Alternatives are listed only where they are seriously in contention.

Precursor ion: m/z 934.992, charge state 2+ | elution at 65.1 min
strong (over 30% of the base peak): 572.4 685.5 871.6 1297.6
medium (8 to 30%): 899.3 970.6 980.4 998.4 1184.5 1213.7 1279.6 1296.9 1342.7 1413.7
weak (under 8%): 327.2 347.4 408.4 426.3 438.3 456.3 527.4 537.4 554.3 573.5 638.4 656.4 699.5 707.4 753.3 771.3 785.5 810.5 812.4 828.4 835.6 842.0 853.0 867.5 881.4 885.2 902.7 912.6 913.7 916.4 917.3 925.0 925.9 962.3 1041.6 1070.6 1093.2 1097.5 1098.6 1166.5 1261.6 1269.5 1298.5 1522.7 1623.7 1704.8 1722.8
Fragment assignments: 347.4 y3+ +TVK, 572.4 y5+ +PQ, 685.5 y6+ +I, 871.6 y7+ +W, 970.6 y8+ +V, 1041.6 y9+ +A, 1098.6 y10+ +G, 1213.7 y11+ +N[+0.9840], 1342.7 y12+ +E, 1413.7 y13+ +A, 785.5 y15++ +GV, 842.0 y16++ +I, 456.3 b5+, 527.4 b6+ +A, 656.4 b7+ +E, 771.3 b8+ +N[+0.9840], 828.4 b9+ +G, 899.3 b10+ +A, 998.4 b11+ +V, 1184.5 b12+ +W, 1297.6 b13+ +I, 1522.7 b15+ +PQ, 1623.7 b16+ +T, 1722.8 b17+ +V, 554.3 y5-H2O+, 638.4 b7-H2O+, 753.3 b8-H2O+, 881.4 b10-H2O+, 980.4 b11-H2O+, 1166.5 b12-H2O+, 1279.6 b13-H2O+, 1704.8 b17-H2O+, 925.9 precursor-H2O++, 573.5 y5+ isotope, 1298.5 b13+ isotope
Hits:
1. GEIGVAEN[+0.9840]GAVWIPQTVK [0.99]
Molecular formula: C84H133N21O27; Cleavages seen: 14 of 17

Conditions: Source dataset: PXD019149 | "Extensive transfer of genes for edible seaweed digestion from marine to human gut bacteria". The sample under study is from Bacteroides thetaiotaomicron. Sample conditions: strain: 3731. Proteins were subjected to digestion with trypsin. The measurements used LTQ Orbitrap Classic as the mass spectrometer and CID for fragmentation. Fragment m/z values are accurate only to about 0.5.